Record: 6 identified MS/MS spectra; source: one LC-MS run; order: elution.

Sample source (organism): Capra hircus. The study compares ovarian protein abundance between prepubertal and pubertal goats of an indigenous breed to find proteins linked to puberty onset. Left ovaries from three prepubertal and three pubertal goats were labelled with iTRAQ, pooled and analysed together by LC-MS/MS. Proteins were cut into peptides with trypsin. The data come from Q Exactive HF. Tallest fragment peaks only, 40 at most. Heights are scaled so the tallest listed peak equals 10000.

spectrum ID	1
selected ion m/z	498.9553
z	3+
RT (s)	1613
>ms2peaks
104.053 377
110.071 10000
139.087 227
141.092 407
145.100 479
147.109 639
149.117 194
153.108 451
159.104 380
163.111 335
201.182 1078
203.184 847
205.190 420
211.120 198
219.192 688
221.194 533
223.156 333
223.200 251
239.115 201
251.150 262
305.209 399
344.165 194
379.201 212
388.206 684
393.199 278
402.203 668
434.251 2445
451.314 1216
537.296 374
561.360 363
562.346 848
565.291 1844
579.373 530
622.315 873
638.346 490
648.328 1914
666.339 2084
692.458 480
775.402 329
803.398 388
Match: [iTRAQ8plex]-EMTHLQK[iTRAQ8plex] (0.99)
Mods: an iTRAQ 8-plex tag on the N-terminus and an iTRAQ 8-plex tag on K7; Protein: Structural maintenance of chromosomes protein (SMC1A, A0A452DY79); Residues whose order the peaks leave open: none
Ions assigned: 104.053 immonium M; 110.071 immonium H; 223.156 internal HL-CO; 239.115 internal TH; 251.150 internal HL; 305.209 intact tag; 393.199 b4-H2O++; 402.203 b4++; 434.251 b1; 451.314 y1; 537.296 a2; 561.360 y2-H2O; 562.346 y2-NH3; 565.291 b2; 579.373 y2; 638.346 a3; 648.328 b3-H2O; 666.339 b3; 692.458 y3; 775.402 a4; 803.398 b4

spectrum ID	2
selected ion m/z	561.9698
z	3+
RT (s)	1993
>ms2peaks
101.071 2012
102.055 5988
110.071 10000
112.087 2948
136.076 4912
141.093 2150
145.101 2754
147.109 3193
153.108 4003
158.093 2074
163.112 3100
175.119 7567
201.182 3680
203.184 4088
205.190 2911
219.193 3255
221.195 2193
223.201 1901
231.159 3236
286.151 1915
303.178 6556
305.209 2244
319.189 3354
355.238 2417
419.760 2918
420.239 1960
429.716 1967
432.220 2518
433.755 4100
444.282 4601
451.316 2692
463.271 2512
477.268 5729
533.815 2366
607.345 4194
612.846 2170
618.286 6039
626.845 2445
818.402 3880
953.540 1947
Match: [iTRAQ8plex]-RYLESLGEEQR (0.99)
Mods: an iTRAQ 8-plex tag on the N-terminus; Protein: Nucleobindin-1 (NUCB1, A0A452EIH8); Residues whose order the peaks leave open: Y2-E4, G7-E8
Ions assigned: 101.071 immonium Q; 102.055 immonium E; 112.087 immonium R-NH3; 136.076 immonium Y; 158.093 y1-NH3; 175.119 y1; 231.159 b1++; 286.151 y2-NH3; 303.178 y2; 432.220 y3; 433.755 b4++; 477.268 b5++; 533.815 b6++; 607.345 b2-NH3; 618.286 y5; 626.845 b8++; 818.402 y7; 953.540 b5

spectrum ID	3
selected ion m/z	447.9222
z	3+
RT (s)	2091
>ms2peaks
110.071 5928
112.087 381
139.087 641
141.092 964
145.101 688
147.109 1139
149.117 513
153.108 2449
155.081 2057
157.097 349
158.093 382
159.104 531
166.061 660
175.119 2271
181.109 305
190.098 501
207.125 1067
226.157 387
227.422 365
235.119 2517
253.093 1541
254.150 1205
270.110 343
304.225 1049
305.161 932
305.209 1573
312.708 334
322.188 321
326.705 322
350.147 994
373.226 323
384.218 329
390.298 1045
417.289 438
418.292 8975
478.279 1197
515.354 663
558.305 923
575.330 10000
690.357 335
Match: [iTRAQ8plex]-LPHDPGVFR (0.99)
Mods: an iTRAQ 8-plex tag on the N-terminus; Residues whose order the peaks leave open: G6-V7
Ions assigned: 110.071 immonium H; 112.087 immonium R-NH3; 155.081 internal PG; 157.097 internal GV; 158.093 y1-NH3; 175.119 y1; 207.125 internal PH-CO; 235.119 internal PH; 253.093 internal HD; 254.150 internal PGV; 270.110 internal DPG; 305.161 y2-NH3; 322.188 y2; 326.705 b3++; 350.147 internal PHD; 384.218 b4++; 390.298 a1; 418.292 b1; 478.279 y4; 515.354 b2; 558.305 y5-NH3; 575.330 y5; 690.357 y6

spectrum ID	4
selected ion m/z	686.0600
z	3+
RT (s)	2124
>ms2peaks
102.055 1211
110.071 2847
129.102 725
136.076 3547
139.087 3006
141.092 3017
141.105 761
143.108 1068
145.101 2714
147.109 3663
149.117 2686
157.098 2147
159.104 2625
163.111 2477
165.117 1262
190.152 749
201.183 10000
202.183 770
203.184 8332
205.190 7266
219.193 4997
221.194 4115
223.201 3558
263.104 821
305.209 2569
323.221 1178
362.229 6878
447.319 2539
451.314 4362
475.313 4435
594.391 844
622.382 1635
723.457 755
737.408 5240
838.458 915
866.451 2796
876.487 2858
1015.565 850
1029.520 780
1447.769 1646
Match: [iTRAQ8plex]-GLFDEYGSK[iTRAQ8plex]K[iTRAQ8plex] (0.99)
Mods: an iTRAQ 8-plex tag on the N-terminus, an iTRAQ 8-plex tag on K9 and an iTRAQ 8-plex tag on K10; Protein: Endoplasmin (HSP90B1, A0A452E1J7); Residues whose order the peaks leave open: G7-K9
Ions assigned: 102.055 immonium E; 136.076 immonium Y; 305.209 intact tag; 362.229 b1; 447.319 a2; 451.314 y1; 475.313 b2; 594.391 a3; 622.382 b3; 737.408 b4; 838.458 a5; 866.451 b5; 1029.520 b6

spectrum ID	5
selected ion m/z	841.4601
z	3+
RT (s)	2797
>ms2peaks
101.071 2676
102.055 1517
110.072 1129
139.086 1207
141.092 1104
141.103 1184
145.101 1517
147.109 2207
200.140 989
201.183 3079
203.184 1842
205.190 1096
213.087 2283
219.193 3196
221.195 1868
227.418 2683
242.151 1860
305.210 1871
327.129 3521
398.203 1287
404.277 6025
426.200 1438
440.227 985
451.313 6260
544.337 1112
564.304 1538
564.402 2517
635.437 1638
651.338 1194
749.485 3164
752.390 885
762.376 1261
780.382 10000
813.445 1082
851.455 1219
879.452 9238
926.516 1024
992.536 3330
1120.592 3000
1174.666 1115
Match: [iTRAQ8plex]-VC[Carbamidomethyl]SEVLQVEPDNVNALK[iTRAQ8plex] (0.99)
Mods: an iTRAQ 8-plex tag on the N-terminus, carbamidomethylation on C2 and an iTRAQ 8-plex tag on K17; Residues whose order the peaks leave open: V8-E9, P10-V13
Ions assigned: 101.071 immonium Q; 102.055 immonium E; 213.087 internal PD; 242.151 internal LQ; 305.210 intact tag; 327.129 internal PDN; 404.277 b1; 451.313 y1; 564.304 b2; 564.402 y2; 635.437 y3; 651.338 b3; 749.485 y4; 752.390 a4; 762.376 b4-H2O; 780.382 b4; 813.445 y12-H2O++; 851.455 a5; 879.452 b5; 992.536 b6; 1120.592 b7; 1174.666 y8

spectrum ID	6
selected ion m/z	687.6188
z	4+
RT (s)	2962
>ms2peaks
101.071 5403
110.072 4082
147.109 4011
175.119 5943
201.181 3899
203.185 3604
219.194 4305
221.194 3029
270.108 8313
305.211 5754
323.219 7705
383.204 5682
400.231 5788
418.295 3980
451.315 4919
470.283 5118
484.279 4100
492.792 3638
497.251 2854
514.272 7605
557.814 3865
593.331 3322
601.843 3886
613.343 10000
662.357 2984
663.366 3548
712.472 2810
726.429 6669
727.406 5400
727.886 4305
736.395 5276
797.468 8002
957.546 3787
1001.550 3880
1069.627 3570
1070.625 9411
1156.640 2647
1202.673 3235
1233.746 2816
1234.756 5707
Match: [iTRAQ8plex]-QLISTHFAPGDFQGFALVNPQR (0.90)
Mods: an iTRAQ 8-plex tag on the N-terminus; Residues whose order the peaks leave open: Q1-H6, F7-A8, P9-D11, F12-Q13, G14-F15, P20-Q21
Ions assigned: 101.071 immonium Q; 110.072 immonium H; 175.119 y1; 270.108 internal PGD; 305.211 intact tag; 383.204 y3-NH3; 400.231 y3; 484.279 b6-NH3++; 492.792 b6++; 497.251 y4-NH3; 514.272 y4; 557.814 b7-NH3++; 593.331 b8-NH3++; 601.843 b8++; 613.343 y5; 726.429 y6; 727.886 b11-NH3++; 736.395 b11++; 797.468 y7; 1001.550 y9; 1202.673 b8